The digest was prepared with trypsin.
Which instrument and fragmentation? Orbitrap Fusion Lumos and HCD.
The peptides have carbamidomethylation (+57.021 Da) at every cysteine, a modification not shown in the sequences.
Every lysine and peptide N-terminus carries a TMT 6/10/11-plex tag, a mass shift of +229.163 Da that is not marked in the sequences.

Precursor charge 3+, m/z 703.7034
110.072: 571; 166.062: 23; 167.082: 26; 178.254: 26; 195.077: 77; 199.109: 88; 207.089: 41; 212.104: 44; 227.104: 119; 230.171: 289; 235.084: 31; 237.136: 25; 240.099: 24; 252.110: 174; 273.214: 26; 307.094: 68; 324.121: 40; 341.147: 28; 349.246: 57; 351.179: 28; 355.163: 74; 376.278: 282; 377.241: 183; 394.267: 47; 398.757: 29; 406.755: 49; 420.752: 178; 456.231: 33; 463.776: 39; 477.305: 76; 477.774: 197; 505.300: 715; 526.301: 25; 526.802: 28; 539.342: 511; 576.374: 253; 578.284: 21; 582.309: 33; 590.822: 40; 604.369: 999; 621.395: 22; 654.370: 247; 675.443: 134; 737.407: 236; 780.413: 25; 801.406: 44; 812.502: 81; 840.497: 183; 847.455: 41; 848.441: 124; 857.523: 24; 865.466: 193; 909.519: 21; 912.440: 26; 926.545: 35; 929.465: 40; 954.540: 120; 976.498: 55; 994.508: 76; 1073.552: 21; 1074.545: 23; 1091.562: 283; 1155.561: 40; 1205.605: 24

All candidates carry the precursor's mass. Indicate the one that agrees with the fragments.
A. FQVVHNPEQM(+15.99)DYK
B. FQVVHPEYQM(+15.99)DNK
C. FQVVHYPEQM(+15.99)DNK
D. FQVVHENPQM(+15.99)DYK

Best fit: A
Matched b and y fragment ions: 16 for A, 6 for B, 6 for C and 11 for D.

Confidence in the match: very high
Annotated peaks: 110.072 (imm. H); 199.109 (internal-PE-CO); 212.104 (internal-NP); 227.104 (internal-PE); 230.171 (whole tag); 237.136 (internal-VH); 252.110 (internal-HN); 341.147 (internal-NPE); 349.246 (a1); 351.179 (internal-VHN); 355.163 (internal-PEQ); 376.278 (y1); 377.241 (b1); 420.752 (b5(2+)); 456.231 (y5-H2O(2+)); 477.305 (a2); 477.774 (b6(2+)); 505.300 (b2); 526.301 (b7(2+)); 526.802 (b7(2+)+i); 539.342 (y2); 576.374 (a3); 578.284 (y7(2+)); 582.309 (b8-NH3(2+)); 590.822 (b8(2+)); 604.369 (b3); 654.370 (y3); 737.407 (y4-CH4SO); 801.406 (y4); 812.502 (a5); 840.497 (b5); 865.466 (y5-CH4SO); 912.440 (y5-NH3); 926.545 (a6); 929.465 (y5); 954.540 (b6); 994.508 (y6-CH4SO); 1091.562 (y7-CH4SO); 1155.561 (y7); 1205.605 (y8-CH4SO)